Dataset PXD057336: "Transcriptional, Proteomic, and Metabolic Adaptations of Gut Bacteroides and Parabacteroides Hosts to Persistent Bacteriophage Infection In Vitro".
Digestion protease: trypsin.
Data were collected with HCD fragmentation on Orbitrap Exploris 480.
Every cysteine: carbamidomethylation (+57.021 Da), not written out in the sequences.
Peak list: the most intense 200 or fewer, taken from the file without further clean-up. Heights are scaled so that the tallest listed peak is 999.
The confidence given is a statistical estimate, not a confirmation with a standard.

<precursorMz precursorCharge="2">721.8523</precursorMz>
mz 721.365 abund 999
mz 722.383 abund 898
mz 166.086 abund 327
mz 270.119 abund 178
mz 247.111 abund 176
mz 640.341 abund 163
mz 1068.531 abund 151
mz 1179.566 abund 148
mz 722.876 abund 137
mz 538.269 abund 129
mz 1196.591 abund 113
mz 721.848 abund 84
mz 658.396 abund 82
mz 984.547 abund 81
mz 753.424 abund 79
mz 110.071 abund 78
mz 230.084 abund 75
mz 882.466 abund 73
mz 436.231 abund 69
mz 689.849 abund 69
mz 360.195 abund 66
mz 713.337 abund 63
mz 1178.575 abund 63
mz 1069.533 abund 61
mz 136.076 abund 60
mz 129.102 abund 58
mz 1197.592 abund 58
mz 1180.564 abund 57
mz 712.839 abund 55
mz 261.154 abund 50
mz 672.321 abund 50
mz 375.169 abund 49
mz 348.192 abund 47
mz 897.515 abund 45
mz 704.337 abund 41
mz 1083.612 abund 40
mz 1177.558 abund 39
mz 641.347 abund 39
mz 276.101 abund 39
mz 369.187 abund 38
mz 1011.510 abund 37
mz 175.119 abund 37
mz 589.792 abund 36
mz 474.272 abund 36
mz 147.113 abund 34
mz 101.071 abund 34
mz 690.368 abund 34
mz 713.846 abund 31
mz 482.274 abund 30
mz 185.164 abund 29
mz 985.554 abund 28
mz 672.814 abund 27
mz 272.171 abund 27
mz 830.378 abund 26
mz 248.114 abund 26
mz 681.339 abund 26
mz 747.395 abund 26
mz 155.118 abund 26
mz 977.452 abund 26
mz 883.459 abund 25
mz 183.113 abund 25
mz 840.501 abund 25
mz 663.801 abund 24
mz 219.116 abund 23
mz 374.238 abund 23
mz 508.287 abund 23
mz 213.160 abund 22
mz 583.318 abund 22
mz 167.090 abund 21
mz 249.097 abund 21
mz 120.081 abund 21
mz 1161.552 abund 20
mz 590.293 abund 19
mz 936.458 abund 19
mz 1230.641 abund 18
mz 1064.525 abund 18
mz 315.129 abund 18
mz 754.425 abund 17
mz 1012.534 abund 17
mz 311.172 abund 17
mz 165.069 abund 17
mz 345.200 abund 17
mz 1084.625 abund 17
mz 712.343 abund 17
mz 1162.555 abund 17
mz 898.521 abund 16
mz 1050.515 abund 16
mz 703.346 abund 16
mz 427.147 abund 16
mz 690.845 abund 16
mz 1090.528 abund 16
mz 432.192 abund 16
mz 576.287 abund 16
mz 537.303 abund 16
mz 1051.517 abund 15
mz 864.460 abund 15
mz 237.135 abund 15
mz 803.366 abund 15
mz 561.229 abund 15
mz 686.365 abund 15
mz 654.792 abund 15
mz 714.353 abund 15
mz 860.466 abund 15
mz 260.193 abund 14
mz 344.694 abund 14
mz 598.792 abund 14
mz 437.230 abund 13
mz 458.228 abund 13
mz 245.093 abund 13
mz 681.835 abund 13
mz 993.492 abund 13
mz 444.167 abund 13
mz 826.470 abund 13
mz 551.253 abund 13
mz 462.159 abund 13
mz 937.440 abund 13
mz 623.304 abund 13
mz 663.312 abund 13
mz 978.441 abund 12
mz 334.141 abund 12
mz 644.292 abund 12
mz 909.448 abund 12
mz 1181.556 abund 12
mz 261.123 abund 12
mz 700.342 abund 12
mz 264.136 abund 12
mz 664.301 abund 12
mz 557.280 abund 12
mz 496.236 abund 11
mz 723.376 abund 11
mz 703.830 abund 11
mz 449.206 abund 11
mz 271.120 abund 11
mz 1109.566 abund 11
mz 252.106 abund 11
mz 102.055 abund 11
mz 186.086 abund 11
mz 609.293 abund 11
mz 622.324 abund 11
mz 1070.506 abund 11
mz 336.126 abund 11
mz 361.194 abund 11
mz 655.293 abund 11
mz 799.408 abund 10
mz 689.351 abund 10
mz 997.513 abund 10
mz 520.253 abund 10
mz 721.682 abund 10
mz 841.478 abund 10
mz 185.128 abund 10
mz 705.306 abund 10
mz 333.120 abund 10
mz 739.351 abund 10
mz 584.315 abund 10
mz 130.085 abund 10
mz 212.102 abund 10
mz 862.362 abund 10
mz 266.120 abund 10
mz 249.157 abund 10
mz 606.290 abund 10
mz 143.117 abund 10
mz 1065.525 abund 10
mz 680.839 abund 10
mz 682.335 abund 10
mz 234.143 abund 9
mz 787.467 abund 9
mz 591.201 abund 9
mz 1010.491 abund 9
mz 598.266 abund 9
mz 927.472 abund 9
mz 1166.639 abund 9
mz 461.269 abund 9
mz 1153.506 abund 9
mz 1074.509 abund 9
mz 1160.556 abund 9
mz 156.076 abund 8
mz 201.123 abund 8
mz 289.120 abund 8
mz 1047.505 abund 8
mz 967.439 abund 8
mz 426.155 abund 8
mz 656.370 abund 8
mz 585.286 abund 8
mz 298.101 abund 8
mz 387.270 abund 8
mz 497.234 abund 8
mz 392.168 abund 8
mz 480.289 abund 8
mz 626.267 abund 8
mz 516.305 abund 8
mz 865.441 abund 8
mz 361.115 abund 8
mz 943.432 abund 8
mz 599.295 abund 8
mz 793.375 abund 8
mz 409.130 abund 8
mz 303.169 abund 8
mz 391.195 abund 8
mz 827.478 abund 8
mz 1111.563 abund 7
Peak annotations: 270.119 y_2, 369.187 y_3, 482.274 y_4, 583.318 y_5, 640.341 y_6, 753.424 y_7, 882.466 y_8, 1011.510 y_9, 1068.531 y_10, 1196.591 y_11, 672.321 y_12^2+, 247.111 b_2, 375.169 b_3, 432.192 b_4, 561.229 b_5, 803.366 b_7, 1074.509 b_10, 622.324 y_6-H2O, 864.460 y_8-H2O, 865.441 y_8-NH3, 993.492 y_9-H2O, 1050.515 y_10-H2O, 1178.575 y_11-H2O, 1179.566 y_11-NH3, 589.792 y_11-H2O^2+, 663.312 y_12-H2O^2+, 663.801 y_12-NH3^2+, 183.113 b_2-CH4SO, 311.172 b_3-CH4SO, 497.234 b_5-CH4SO, 219.116 a_2, 689.849 p-CH4SO^2+, 712.839 p-H2O^2+, 713.337 p-NH3^2+, 721.848 p^2+, 185.164 internal-LV-CO, 186.086 internal-QG, 213.160 internal-LV, 237.135 internal-VH, 276.101 internal-M(ox)Q, 315.129 internal-QGE, 333.120 internal-M(ox)QG, 101.071 imm Q, 102.055 imm E, 110.071 imm H, 248.114 b_2 M+1, 271.120 y_2 M+1, 590.293 y_11-H2O^2+ M+1, 641.347 y_6 M+1, 664.301 y_12-NH3^2+ M+1, 754.425 y_7 M+1, 1051.517 y_10-H2O M+1, 1069.533 y_10 M+1, 1180.564 y_11-NH3 M+1, 1197.592 y_11 M+1
Proposed peptide: VM(ox)QGEEIGTLVHN
Probability correct: 99%
Calculated monoisotopic mass: 1441.6871 Da | From protein: Uridylate kinase (pyrH, A0AB37MBM4) | Residues: 224-236 | Organism: Bacteroides intestinalis